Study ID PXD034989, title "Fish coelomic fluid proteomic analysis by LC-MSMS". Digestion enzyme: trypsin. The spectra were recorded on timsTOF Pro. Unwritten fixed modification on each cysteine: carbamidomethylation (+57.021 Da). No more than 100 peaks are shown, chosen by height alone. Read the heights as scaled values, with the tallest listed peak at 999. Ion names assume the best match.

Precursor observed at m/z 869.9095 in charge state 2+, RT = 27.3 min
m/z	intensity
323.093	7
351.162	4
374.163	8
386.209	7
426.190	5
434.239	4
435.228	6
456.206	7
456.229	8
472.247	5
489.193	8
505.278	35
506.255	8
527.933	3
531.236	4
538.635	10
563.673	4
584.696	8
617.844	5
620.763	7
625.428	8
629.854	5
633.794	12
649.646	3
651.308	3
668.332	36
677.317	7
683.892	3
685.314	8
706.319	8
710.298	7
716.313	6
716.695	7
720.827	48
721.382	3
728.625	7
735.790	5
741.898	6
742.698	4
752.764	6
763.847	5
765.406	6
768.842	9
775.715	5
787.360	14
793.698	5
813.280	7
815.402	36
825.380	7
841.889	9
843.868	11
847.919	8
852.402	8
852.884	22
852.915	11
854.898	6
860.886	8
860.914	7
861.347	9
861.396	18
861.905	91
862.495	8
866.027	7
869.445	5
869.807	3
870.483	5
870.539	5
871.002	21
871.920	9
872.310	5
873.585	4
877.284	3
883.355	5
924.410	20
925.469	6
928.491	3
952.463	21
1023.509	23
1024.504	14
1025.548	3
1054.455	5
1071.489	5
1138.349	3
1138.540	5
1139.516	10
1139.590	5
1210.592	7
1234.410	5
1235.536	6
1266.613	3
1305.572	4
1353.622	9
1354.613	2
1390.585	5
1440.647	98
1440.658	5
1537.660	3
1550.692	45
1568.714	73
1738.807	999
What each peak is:
434.24: y4
505.28: y5
668.33: y6
815.40: y7
952.46: y8
1023.51: y9
1138.54: y10
633.79: y11^2
1353.62: y12
677.32: y12^2
1440.65: y13
720.83: y13^2
1568.71: y14
386.21: b4
716.31: b7
787.36: b8
924.41: b9
1071.49: b10
1305.57: b12
651.31: y6-NH3
1550.69: y14-H2O
456.21: b5-NH3
1054.46: b10-NH3
860.91: precursor-H2O^2
861.40: precursor-NH3^2
1738.81: precursor
1024.50: y9+i
Likeliest peptide: GLQSSQDAHFYATSAR
Match probability: 99%
Calculated mass: 1737.8071 Da
Intensity explained: 74%
Bonds covered: 11 of 15
Protein: Calreticulin (LOC113111259, A0A6P6QEC5)